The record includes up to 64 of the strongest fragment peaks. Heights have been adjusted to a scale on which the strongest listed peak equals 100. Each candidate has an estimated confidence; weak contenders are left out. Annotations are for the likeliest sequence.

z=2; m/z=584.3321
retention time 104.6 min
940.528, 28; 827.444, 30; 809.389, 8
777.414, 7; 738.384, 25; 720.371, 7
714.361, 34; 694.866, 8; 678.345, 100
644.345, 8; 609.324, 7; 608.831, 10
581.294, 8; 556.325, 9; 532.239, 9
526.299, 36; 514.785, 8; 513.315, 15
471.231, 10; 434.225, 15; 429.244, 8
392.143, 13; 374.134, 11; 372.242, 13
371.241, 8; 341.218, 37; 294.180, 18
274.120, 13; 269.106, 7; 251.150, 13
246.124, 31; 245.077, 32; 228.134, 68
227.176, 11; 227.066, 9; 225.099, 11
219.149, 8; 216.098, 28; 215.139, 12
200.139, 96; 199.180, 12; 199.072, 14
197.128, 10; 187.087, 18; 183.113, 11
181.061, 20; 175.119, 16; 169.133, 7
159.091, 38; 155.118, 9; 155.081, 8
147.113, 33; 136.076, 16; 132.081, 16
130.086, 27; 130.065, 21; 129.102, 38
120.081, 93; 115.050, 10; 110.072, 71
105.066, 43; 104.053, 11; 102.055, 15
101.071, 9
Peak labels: 147.113 y_1 +K | 429.244 y_5 | 526.299 y_6 +P | 714.361 y_8 +MG | 827.444 y_9 +L | 940.528 y_10 +I | 228.134 b_2 +NI | 341.218 b_3 +I | 129.102 y_1-H2O | 130.086 y_1-NH3 | 200.139 a_2 | 104.053 immonium M
Hits:
  NIILMGPPGAGK (confident, 99%)
Modified residues: none
Precursor mass error: +1.3 ppm
Share of listed intensity explained: 32%
Bonds covered: 6 of 11
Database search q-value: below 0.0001
Protein's organism: Homo sapiens
Residues whose order the peaks leave open: N1-I2, M5-G6, P8-G11

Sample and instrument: The sample is from Homo sapiens. The digestion used trypsin. The mass spectrometer used was Q Exactive HF, with HCD as the fragmentation method.